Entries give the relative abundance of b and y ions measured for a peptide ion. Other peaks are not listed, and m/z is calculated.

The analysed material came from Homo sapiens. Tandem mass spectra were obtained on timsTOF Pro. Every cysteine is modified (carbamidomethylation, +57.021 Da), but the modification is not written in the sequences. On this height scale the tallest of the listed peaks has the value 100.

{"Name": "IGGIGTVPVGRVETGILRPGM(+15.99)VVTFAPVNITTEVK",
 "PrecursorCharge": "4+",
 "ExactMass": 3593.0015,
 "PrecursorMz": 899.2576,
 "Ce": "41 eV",
 "mz": [759.432, 1000.567, 398.240, 499.287, 341.218, 577.319, 598.356, 695.409, 804.446],
 "height": [100, 74, 55, 54, 53, 52, 39, 26, 22],
 "annotation": ["y14++", "y9", "b5", "b6", "b4", "y5", "b7", "b8", "y7"]}

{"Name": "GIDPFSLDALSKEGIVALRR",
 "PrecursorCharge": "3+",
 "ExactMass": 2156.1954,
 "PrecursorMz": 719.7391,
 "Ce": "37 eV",
 "mz": [936.539, 814.478, 994.052, 770.962, 784.515, 888.012, 714.420, 656.907, 614.410, 383.193, 727.494],
 "height": [100, 77, 51, 40, 36, 35, 32, 25, 24, 17, 11],
 "annotation": ["y17++", "y15++", "y18++", "y14++", "y7", "y16++", "y13++", "y12++", "y5", "b4", "y6"]}

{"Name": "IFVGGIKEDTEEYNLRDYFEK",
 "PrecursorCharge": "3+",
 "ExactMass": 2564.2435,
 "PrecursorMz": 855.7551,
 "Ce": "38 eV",
 "mz": [1103.519, 990.489, 1075.008, 854.925, 261.160, 276.155, 624.306, 989.955, 659.830, 925.908, 1210.076, 803.873, 586.287, 360.228, 1153.053, 1145.555, 474.271, 423.224, 959.520, 688.828, 587.355, 1084.542, 1376.648, 701.314, 857.415, 1226.587],
 "height": [100, 77, 70, 68, 65, 61, 61, 60, 57, 54, 54, 51, 50, 43, 41, 36, 35, 33, 30, 28, 28, 25, 25, 24, 21, 6],
 "annotation": ["y18++", "b17++", "y17++", "b15++", "b2", "y2", "y9++", "y15++", "b12++", "y14++", "b20++", "y12++", "y4", "b3", "y19++", "b19++", "b5", "y3", "b9", "y10++", "b6", "y8", "y10", "y5", "y6", "y20++"]}